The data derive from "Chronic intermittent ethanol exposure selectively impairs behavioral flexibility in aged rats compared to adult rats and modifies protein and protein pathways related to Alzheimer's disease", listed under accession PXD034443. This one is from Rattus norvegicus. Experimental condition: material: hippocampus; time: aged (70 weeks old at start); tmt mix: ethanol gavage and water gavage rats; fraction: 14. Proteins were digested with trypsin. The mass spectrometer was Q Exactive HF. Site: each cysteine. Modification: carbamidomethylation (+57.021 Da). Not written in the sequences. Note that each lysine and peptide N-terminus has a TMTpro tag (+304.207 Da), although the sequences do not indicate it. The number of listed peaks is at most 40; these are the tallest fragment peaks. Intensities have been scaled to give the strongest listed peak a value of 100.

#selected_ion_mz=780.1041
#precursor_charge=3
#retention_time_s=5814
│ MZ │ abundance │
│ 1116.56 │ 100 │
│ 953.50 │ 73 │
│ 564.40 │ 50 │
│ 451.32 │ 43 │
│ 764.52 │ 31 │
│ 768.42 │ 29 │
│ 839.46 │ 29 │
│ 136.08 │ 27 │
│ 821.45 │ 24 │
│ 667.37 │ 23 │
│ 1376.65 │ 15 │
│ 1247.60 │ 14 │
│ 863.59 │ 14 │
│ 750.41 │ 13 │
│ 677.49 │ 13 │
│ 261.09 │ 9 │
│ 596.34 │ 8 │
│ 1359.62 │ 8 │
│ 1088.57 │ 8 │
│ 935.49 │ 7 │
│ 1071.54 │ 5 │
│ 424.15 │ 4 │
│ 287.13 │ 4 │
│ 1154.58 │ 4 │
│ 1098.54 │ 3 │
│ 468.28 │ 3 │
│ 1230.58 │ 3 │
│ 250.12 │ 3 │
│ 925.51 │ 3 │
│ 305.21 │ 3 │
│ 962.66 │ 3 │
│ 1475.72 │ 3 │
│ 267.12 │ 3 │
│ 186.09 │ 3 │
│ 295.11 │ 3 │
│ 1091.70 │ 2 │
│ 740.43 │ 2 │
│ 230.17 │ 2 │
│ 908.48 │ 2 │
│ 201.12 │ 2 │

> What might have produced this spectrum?
YGAATANYMEVVSLLK - 0.99

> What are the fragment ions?
- 136.08: imm Y
- 186.09: internal-AN
- 201.12: internal-SL
- 261.09: internal-ME
- 267.12: internal-YM-CO
- 287.13: internal-TAN
- 295.11: internal-YM
- 305.21: whole tag
- 424.15: internal-YME
- 451.32: y1
- 468.28: b1
- 564.40: y2
- 596.34: b3
- 667.37: b4
- 677.49: y3
- 740.43: a5
- 750.41: b5-H2O
- 764.52: y4
- 768.42: b5
- 821.45: b6-H2O
- 839.46: b6
- 863.59: y5
- 925.51: a7
- 935.49: b7-H2O
- 953.50: b7
- 962.66: y6
- 1088.57: a8
- 1091.70: y7
- 1098.54: b8-H2O
- 1116.56: b8
- 1230.58: b9-NH3
- 1247.60: b9
- 1359.62: b10-NH3
- 1376.65: b10
- 1475.72: b11

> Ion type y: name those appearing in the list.
y1, y2, y3, y4, y5, y6 and y7.

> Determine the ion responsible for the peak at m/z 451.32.
The m/z 451.32 peak is y1, meaning the last residue (K), charge 1+.

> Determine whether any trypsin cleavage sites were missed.
None.